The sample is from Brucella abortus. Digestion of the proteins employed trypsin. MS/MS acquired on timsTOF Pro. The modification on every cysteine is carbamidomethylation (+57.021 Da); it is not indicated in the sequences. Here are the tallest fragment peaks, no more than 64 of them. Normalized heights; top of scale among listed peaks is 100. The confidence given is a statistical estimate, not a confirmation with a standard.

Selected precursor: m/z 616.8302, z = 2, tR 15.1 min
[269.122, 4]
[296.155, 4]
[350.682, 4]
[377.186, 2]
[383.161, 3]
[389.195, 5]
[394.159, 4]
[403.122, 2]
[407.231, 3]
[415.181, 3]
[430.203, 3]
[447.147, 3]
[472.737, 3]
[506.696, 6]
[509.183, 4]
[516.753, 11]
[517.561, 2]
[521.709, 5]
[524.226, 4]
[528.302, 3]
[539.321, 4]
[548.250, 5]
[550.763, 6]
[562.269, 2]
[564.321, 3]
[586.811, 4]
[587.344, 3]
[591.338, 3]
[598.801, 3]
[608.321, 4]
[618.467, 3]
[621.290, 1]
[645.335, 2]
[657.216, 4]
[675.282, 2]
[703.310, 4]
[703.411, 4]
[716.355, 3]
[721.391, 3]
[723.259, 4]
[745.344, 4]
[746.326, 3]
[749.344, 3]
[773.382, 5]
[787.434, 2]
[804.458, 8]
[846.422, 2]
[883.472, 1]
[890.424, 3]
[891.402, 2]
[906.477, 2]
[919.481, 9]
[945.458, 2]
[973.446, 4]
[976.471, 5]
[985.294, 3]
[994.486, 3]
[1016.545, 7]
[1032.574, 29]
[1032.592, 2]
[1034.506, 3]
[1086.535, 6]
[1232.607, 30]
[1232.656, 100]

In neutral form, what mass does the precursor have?
1231.646 Da; that is (m/z − 1.00728) times 2.

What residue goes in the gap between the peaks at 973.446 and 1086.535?
Taking the difference yields 113.089, in agreement with leucine or isoleucine (L/I), residue mass 113.084.

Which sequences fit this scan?
AELDTTRGELK
Certainty: 99%

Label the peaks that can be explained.
1032.574 -> y9; 919.481 -> y8; 804.458 -> y7; 1086.535 -> b10; 296.155 -> b3-H2O; 703.411 -> y6; 973.446 -> b9; 608.321 -> precursor-NH3^2; 945.458 -> a9; 787.434 -> y7-NH3

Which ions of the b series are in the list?
b9 and b10.

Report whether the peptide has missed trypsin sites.
Yes, 1: after R7.

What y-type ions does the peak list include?
y6, y7, y8 and y9.